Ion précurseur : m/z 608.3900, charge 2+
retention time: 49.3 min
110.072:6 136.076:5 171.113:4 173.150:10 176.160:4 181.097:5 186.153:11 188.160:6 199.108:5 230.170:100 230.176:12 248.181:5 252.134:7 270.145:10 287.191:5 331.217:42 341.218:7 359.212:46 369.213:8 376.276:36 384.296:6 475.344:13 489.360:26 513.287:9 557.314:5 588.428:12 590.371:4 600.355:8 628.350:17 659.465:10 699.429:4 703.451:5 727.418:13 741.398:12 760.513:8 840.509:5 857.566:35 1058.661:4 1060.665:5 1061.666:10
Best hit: [+229.1629]-EPTAVLK[+229.1629]
Estimated confidence: 0.99
Elemental formula: C50[13C]8H100N10[15N]2O15
Calculated mass: 1214.7640 Da
Error: +1.2 ppm
Intensity explained: 74%
Protein match: HEAT repeat-containing protein 1 (HEATR1, Q9H583)
Protein positions: 1048-1054
Labelled peaks:
internal AV	171.113
internal PT-H2O	181.097
internal PT	199.108
cleaved tag	230.170
internal PTA-H2O	252.134
internal PTA	270.145
a(1)+	331.217
b(1)+	359.212
internal PTAV	369.213
y(1)+	376.276
y(2)+	489.360
b(3)+	557.314
y(3)+	588.428
a(4)+	600.355
b(4)+	628.350
y(4)+	659.465
a(5)+	699.429
b(5)+	727.418
y(5)+	760.513
b(6)+	840.509
y(6)+	857.566
Probably co-isolated: [+229.1629]-GPEIDVK[+229.1629] [z=2] - y(2)+ 475.344, b(3)+ 513.287, y(3)+ 590.371, y(4)+ 703.451, b(5)+ 741.398

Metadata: Taxonomy: Homo sapiens. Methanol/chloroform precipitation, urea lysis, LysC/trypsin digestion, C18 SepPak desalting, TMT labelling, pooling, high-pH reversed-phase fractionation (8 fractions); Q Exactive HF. The sample: run type: fraction series; material: cells; fraction: 4. Digestion of the proteins employed trypsin. Fragment spectra were generated by HCD and measured on Q Exactive HF.